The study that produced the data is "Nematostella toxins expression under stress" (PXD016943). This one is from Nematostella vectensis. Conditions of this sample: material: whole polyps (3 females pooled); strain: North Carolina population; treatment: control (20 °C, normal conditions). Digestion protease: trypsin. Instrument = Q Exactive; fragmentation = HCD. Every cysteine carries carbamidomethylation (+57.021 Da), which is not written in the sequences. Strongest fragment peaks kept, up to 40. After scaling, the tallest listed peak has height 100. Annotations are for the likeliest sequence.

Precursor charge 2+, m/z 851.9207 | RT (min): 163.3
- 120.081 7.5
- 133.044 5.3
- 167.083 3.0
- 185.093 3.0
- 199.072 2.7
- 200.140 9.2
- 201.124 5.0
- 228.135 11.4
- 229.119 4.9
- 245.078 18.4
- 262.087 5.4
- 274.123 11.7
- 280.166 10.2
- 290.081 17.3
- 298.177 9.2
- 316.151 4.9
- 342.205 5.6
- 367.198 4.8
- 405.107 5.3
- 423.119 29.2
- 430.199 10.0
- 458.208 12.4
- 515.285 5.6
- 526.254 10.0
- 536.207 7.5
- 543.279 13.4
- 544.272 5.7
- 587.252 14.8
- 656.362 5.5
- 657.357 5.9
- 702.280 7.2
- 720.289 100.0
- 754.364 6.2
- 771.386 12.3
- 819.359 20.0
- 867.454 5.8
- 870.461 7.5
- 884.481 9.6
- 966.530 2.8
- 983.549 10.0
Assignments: 423.119 [y3+], 536.207 [y4+], 720.289 [y6+], 819.359 [y7+], 228.135 [b2+], 430.199 [b4+], 543.279 [b5+], 656.362 [b6+], 771.386 [b7+], 884.481 [b8+], 983.549 [b9+], 245.078 [y2-H2O+], 405.107 [y3-H2O+], 702.280 [y6-H2O+], 526.254 [b5-NH3+], 754.364 [b7-NH3+], 867.454 [b8-NH3+], 966.530 [b9-NH3+], 200.140 [a2+], 515.285 [a5+], 167.083 [int. PS-H2O], 185.093 [int. PS], 201.124 [int. LS], 229.119 [int. DL], 262.087 [int. CE-CO], 274.123 [int. LC], 280.166 [int. PSL-H2O], 290.081 [int. CE], 298.177 [int. PSL], 316.151 [int. LSD], 342.205 [int. DLI], 458.208 [int. PSLC], 587.252 [int. PSLCE], 133.044 [immonium C(cam)]
Peptide matches:
1. NLSDLIDLVPSLCED (99%)
Modifications: only the fixed ones
Formula: C72H119N17O28S
Theoretical neutral mass: 1701.8131 Da
Intensity explained: 92%
Bonds covered: 9 of 14
Precursor neutral mass: 1701.827 Da
Cleavage: one end was not made by the enzyme
Residues whose order the peaks leave open: N1-L2, S3-D4, P10-S11, C13-D15